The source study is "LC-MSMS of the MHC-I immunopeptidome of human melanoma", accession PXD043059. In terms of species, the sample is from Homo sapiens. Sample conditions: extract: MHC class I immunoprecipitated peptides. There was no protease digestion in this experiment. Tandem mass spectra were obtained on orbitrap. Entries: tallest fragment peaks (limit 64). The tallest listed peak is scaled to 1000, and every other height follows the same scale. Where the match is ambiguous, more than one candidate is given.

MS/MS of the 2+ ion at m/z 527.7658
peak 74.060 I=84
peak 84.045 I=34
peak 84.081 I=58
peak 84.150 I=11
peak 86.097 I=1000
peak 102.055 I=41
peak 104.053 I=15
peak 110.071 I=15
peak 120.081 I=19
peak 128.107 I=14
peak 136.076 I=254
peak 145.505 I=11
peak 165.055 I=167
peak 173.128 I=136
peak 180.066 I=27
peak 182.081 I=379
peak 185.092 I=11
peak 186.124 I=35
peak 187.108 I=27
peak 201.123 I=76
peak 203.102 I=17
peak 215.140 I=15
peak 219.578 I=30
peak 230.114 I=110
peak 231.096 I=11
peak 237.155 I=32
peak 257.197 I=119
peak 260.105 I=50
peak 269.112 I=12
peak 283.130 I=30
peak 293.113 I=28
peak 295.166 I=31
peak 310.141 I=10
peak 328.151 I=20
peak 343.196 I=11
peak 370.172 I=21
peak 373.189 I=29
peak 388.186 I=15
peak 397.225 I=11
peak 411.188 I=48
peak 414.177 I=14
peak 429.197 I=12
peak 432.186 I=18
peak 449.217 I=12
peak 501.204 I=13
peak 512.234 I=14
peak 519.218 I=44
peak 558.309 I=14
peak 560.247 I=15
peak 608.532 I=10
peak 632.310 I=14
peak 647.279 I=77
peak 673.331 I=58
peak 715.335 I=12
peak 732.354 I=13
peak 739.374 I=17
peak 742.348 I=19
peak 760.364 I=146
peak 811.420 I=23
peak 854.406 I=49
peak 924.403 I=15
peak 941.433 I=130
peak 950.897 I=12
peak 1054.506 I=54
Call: ISDGKMQLY
Conf.: 0.99
Mods: none
Elemental formula: C46H75N11O15S
Calculated mass: 1053.5165 Da
Error: +0.5 ppm
Share of listed intensity explained: 64%
Cleavages seen: 6 of 8
Protein: Zinc finger protein 607 (ZNF607, Q96SK3)
Organism: Homo sapiens
Neutral mass: 1053.517 Da
Fragment ions:
m/z 86.097: imm. L/I
m/z 182.081: y1+
m/z 136.076: imm. Y
m/z 760.364: b7+
m/z 173.128: a2+
m/z 941.433: y8+
m/z 201.123: b2+
m/z 84.081: imm. K-NH3
m/z 260.105: MQ internal
m/z 854.406: y7+
m/z 186.124: GK internal
m/z 84.045: imm. Q-NH3
m/z 295.166: y2+
m/z 373.189: MQL internal
m/z 742.348: b7-H2O+
m/z 739.374: y6+
m/z 924.403: y8-NH3+
m/z 104.053: imm. M
m/z 632.310: b6+